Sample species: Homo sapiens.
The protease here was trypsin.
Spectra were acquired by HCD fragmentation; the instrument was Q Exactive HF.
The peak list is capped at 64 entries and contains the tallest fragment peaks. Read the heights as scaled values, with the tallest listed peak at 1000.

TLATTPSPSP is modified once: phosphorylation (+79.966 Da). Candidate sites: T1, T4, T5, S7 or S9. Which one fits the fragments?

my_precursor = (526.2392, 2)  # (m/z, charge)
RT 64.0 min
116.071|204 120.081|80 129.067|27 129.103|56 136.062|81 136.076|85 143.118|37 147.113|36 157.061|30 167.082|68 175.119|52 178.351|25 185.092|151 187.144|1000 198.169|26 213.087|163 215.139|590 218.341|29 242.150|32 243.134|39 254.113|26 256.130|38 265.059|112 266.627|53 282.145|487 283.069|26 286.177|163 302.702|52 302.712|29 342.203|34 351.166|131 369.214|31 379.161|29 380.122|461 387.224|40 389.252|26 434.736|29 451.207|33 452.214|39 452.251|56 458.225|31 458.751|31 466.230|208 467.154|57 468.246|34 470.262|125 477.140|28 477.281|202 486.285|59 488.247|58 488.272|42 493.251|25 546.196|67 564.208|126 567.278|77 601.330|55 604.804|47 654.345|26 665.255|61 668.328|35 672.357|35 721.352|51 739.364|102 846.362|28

The ion evidence from y2 at 283.069, y3 at 380.122 and b7 at 672.357 matches a modified S9 and not a modification on S7. Fits S9, not T5: y3 at 380.122, y4 at 467.154 and y5 at 564.208. It is S9, and not T4, that fits y3 at 380.122, y5 at 564.208 and y6 at 665.255. TLATTPSPS(ph)P, modified at S9.

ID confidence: high
Ions assigned:
116.071 y1
283.069 y2
380.122 y3
467.154 y4
564.208 y5
665.255 y6
215.139 b2
286.177 b3
387.224 b4
488.272 b5
672.357 b7
185.092 y2-H3PO4
265.059 y2-H2O
282.145 y3-H3PO4
466.230 y5-H3PO4
546.196 y5-H2O
567.278 y6-H3PO4
668.328 y7-H3PO4
739.364 y8-H3PO4
369.214 b4-H2O
470.262 b5-H2O
654.345 b7-H2O
187.144 a2